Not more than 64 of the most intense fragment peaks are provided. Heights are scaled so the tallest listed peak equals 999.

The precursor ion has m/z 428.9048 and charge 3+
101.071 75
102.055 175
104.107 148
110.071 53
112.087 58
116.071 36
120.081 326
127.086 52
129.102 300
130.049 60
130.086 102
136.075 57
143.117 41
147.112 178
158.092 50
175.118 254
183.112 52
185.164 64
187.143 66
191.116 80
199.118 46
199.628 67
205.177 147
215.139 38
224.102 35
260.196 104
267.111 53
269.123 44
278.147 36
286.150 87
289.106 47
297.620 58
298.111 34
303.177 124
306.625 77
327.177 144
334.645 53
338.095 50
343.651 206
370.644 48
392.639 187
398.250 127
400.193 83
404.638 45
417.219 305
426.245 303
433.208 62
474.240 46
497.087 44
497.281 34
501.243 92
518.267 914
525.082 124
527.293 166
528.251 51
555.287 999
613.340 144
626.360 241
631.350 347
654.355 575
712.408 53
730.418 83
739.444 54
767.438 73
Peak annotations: y1 175.118, y2 303.177, y3 417.219, y4 518.267, y5 631.350, y6 730.418, b1 199.118, b2 327.177, b3 426.245, b4 555.287, b4^2 278.147, b5 654.355, b6 767.438, y1-17 158.092, y2-17 286.150, y3-17 400.193, y4-17 501.243, y5-18 613.340, y6-18 712.408, a3 398.250, a4 527.293, a5 626.360, a6 739.444, int. LT-28 187.143, int. LT 215.139, imm. Q 101.071, imm. E 102.055, imm. R-17 112.087
Best hit: (ac)-RQVEVLTNQR
Confidence: 0.85
PTMs: acetylation on the N-terminus
Molecular formula: C53H93N19O18
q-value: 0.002
Residues the ladder does not order: none

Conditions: The material is from Mus musculus. Sample details: genotype: wild type; treatment: anti-MCCA antibody pull-down. Protein cleavage by trypsin. Fragmentation by HCD; spectra measured on Q Exactive.